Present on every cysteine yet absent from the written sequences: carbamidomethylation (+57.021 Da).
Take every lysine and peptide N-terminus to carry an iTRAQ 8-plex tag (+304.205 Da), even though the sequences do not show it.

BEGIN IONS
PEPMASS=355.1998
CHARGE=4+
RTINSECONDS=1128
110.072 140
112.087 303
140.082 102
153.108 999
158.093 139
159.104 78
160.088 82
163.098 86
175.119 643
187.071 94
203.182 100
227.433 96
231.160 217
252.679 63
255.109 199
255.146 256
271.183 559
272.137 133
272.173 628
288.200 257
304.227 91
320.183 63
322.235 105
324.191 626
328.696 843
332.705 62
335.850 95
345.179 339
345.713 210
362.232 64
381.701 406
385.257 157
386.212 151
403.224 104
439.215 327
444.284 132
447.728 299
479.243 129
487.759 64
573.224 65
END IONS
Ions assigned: 175.119 y1 +R; 272.173 y2 +P; 385.257 y3 +I; 271.183 y4++ +R; 328.696 y5++ +D; 386.212 y6++ +D; 479.243 y8++ +AD; 231.160 b1++ +R; 324.191 b3++ +AD; 381.701 b4++ +D; 439.215 b5++ +D; 345.179 b6+++ +R; 158.093 y1-NH3; 255.146 y2-NH3; 320.183 y5-NH3++; 187.071 int(AD); 272.137 int(DR); 112.087 imm(R-NH3)
Shortlist:
  RADDDRIPR (confidence 99%)
Modifications: only the fixed ones; Molecular formula: C51[13C]7H100N21[15N]O19; Calculated mass: 1416.7740 Da; Precursor mass error: -2.8 ppm; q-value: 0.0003; Protein: Eukaryotic translation initiation factor 3 subunit A (EIF3A, A0A452EWF9); Observed mass: 1416.770 Da; Residues whose order the peaks leave open: A2-D3

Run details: The sample was obtained from Capra hircus. Experimental condition: strain: Anhui white goat; material: ovary; itraq mix: prepubertal and pubertal ovaries. Protein digestion was performed with trypsin. Instrument = Q Exactive HF.